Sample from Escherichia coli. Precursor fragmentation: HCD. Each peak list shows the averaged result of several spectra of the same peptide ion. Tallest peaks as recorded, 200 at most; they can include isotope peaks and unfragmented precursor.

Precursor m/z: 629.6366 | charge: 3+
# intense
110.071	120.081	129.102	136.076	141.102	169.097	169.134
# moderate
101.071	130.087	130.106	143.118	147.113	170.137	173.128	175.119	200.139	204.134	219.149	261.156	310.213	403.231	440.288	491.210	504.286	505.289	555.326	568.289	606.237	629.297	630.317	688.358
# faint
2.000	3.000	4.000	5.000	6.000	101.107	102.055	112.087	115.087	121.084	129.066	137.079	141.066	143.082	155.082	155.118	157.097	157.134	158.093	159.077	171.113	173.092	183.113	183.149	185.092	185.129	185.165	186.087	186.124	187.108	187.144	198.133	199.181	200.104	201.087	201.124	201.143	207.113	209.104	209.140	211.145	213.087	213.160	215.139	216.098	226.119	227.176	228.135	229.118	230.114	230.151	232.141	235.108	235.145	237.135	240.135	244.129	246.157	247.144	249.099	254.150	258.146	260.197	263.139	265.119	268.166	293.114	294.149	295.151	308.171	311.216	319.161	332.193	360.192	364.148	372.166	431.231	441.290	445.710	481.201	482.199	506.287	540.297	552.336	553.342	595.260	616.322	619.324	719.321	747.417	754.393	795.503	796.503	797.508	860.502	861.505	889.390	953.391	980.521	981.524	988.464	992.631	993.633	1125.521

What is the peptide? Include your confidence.
1. APVPVYAHVSM[+15.9949]IN[+0.9840]GDDGK (high)

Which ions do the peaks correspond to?
y1 147.113 | y2 204.134 | y3 319.161 | y5 491.210 | y6 606.237 | y7 719.321 | y9 953.391 | y11²⁺ 595.260 | b2 169.097 | b3 268.166 | y1-H2O 129.102 | y1-NH3 130.087 | y2-H2O 186.124 | y2-NH3 187.108 | y9-CH4SO 889.390 | y10-CH4SO 988.464 | y11-CH4SO 1125.521 | a2 141.102 | int AHV 308.171 | int PVY 360.192 | int YAH 372.166 | int PVYA 431.231 | int PVYAH 568.289 | immonium K 101.107 | immonium H 110.071 | immonium Y 136.076 | y1-H2O iso1 130.106 | immonium Y iso1 137.079

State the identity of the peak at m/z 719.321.
m/z 719.321, ion y7, the last 7 residues (INGDDGK), charge 1+.

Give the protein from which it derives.
Glutamate--tRNA ligase (gltX, P04805), residues 219 to 236.

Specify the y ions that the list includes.
y1, y2, y3, y5, y6, y7, y9 and y11.

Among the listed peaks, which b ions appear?
b2 and b3.